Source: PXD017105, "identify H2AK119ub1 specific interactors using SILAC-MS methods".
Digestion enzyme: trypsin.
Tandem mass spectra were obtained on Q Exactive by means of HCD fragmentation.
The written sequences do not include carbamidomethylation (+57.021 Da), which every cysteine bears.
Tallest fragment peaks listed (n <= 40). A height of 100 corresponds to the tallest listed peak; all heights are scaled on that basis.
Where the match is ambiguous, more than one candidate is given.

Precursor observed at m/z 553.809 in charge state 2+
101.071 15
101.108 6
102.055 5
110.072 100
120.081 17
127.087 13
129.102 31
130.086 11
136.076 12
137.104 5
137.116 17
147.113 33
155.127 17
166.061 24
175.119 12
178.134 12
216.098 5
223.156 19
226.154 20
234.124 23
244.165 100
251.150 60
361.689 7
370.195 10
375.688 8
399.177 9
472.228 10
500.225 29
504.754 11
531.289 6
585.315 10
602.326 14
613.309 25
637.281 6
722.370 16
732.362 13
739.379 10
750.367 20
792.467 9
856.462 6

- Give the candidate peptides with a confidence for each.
    LHTNFHIPK: very high, 99%

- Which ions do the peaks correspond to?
  K immonium = 101.108, H immonium = 110.072, F immonium = 120.081, y1-H2O = 129.102, y1-NH3 = 130.086, y1 = 147.113, internal TN = 216.098, a2 = 223.156, y2-H2O = 226.154, y2 = 244.165, b2 = 251.150, b6++ = 375.688, internal NFH = 399.177, internal HTNF = 500.225, a5 = 585.315, b5 = 613.309, a6 = 722.370, b6-H2O = 732.362, b6 = 750.367, y7 = 856.462

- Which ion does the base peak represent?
  The annotation at m/z 244.165 is y2, which stands for the last 2 residues (PK), charge 1+.

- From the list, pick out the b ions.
  b2, b5 and b6.

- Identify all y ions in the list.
  y1, y2 and y7.